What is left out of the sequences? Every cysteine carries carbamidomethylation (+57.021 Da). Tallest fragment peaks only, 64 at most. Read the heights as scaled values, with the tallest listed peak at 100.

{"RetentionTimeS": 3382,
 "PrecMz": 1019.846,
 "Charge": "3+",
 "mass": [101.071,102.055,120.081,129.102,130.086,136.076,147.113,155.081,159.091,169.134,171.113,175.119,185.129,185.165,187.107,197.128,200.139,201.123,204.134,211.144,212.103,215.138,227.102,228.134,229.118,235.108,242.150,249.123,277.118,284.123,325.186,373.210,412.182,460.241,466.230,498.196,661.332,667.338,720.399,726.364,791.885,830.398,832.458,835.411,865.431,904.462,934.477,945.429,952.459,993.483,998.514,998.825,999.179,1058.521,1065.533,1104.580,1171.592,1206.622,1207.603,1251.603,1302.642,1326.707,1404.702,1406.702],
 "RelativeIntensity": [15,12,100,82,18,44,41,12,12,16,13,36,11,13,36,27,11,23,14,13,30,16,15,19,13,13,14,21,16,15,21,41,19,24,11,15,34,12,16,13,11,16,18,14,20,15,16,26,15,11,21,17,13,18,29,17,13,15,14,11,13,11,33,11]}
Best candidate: FRIEDGFSLKEQLQDM(ox)GLVDLFSPEK, probable
PTMs: oxidation on M16; Share of listed intensity explained: 41%; Cleavages seen: 11 of 25; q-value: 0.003
Peak assignments:
  147.113 y1
  373.210 y3
  187.107 y3^2+
  460.241 y4
  720.399 y6
  835.411 y7
  934.477 y8
  1104.580 y10
  661.332 b5
  865.431 b7
  952.459 b8
  1065.533 b9
  129.102 y1-H2O
  130.086 y1-NH3
  998.514 prec-CH4SO^3+
  101.071 Imm-Q
  102.055 Imm-E
  120.081 Imm-F

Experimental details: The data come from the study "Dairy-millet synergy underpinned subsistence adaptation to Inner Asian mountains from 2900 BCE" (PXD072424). Sample conditions: organism: Homo sapiens; material: dental calculus; extract: EDTA demineralization, FASP tryptic digest. Peptides were produced with trypsin as the protease. Mass spectrometer: Q Exactive HF.